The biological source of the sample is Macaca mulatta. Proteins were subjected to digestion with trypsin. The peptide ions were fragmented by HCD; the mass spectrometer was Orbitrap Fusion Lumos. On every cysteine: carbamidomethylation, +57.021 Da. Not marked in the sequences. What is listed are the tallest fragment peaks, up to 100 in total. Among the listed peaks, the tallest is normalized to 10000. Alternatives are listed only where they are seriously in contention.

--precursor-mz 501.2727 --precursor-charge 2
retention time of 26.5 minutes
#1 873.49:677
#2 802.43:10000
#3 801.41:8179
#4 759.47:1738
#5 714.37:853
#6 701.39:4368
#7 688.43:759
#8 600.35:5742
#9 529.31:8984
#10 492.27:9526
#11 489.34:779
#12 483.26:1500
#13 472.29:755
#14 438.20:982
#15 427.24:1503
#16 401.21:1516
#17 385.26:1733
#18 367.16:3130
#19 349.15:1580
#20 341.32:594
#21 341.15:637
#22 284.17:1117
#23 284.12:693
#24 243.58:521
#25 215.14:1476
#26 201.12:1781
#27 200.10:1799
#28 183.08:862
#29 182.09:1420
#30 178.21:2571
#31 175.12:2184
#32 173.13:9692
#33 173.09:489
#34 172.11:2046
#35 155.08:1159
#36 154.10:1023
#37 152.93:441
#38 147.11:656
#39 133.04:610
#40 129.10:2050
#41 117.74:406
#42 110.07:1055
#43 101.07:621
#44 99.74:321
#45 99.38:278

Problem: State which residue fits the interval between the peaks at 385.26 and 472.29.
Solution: A residue mass of 87.03, that of serine (S), matches the observed gap of 87.03.

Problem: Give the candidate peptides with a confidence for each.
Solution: QATTAGSPLR - 99%

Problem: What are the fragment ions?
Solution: 101.07 is a(1); 155.08 is AT-H2O internal; 172.11 is a(2); 173.09 is AT internal; 175.12 is y(1); 182.09 is b(2)-H2O; 183.08 is b(2)-NH3; 200.10 is b(2); 284.12 is b(3)-NH3; 385.26 is y(3); 472.29 is y(4); 492.27 is parent-H2O++; 529.31 is y(5); 600.35 is y(6); 701.39 is y(7); 873.49 is y(9)

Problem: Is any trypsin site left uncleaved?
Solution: The peptide contains none.

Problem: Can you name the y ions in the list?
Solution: y1, y3, y4, y5, y6, y7 and y9.

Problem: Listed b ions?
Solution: b2.

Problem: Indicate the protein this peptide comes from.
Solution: Coagulation factor V (EGK_01948, G7MFA4), residues 807 to 816 (other genes whose proteins hold it: 1).